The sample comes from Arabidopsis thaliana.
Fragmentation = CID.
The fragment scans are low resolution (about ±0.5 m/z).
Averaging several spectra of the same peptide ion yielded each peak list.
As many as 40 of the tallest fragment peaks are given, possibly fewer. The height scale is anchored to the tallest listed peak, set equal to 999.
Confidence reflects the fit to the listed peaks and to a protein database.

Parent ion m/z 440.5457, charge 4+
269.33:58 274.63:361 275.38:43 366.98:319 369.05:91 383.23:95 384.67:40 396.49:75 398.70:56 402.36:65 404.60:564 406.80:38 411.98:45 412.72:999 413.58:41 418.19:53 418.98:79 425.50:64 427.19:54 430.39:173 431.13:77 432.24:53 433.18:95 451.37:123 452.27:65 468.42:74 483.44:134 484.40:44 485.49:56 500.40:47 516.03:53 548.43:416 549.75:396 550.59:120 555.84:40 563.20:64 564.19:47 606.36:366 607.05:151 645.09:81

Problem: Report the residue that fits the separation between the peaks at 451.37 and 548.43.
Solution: Observed difference: 97.06. Matching residue: proline (P). Residue mass: 97.05.

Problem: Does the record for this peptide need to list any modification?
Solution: Yes, the peptide bears an iTRAQ 8-plex tag on the N-terminus, an iTRAQ 8-plex tag on K1 and an iTRAQ 8-plex tag on K7.

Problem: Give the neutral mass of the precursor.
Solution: 1758.154 Da, found by subtracting 1.00728 from the m/z and multiplying the difference by 4.

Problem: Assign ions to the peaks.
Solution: 451.37 -> y1; 548.43 -> y2; 274.63 -> y2++; 549.75 -> b4++; 606.36 -> b5++; 433.18 -> y1-H2O

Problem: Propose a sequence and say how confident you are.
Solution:
1. (+304.21)-K(+304.21)VYVLPK(+304.21), confident